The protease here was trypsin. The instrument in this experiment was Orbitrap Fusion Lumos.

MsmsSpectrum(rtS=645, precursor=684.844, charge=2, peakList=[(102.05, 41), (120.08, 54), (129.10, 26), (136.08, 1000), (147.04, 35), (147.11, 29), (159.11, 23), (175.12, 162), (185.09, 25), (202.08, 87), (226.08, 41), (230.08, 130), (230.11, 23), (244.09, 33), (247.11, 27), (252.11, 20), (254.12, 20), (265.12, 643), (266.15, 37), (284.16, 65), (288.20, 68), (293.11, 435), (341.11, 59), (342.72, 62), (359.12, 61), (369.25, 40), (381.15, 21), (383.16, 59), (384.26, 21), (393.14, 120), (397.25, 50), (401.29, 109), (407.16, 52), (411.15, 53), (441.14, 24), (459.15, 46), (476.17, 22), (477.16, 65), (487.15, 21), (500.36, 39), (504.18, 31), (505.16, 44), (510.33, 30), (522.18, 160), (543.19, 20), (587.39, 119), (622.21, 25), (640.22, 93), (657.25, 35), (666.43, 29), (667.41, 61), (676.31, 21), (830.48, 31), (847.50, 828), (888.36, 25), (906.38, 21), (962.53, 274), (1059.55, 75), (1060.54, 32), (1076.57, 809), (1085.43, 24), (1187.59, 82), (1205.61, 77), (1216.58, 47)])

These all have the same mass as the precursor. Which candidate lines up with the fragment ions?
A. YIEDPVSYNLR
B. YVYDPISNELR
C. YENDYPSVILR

Best fit: C
Number of matched b and y ions: 3 for A, 3 for B and 13 for C.

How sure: confident, 99%
Fragment ions: 102.05 = Imm-E | 136.08 = Imm-Y | 175.12 = y1 | 185.09 = PS internal | 226.08 = EN-H2O internal | 230.08 = ND internal | 244.09 = EN internal | 265.12 = a2 | 266.15 = PSV-H2O internal | 284.16 = PSV internal | 288.20 = y2 | 293.11 = b2 | 341.11 = END-H2O internal | 342.72 = y6²⁺ | 359.12 = END internal | 384.26 = y3-NH3 | 393.14 = NDY internal | 397.25 = PSVI internal | 401.29 = y3 | 407.16 = b3 | 500.36 = y4 | 504.18 = b4-H2O | 505.16 = b4-NH3 | 510.33 = PSVIL internal | 522.18 = b4 | 587.39 = y5 | 666.43 = y6-H2O | 667.41 = y6-NH3 | 830.48 = y7-NH3 | 847.50 = y7 | 962.53 = y8 | 1059.55 = y9-NH3 | 1076.57 = y9 | 1187.59 = y10-H2O | 1205.61 = y10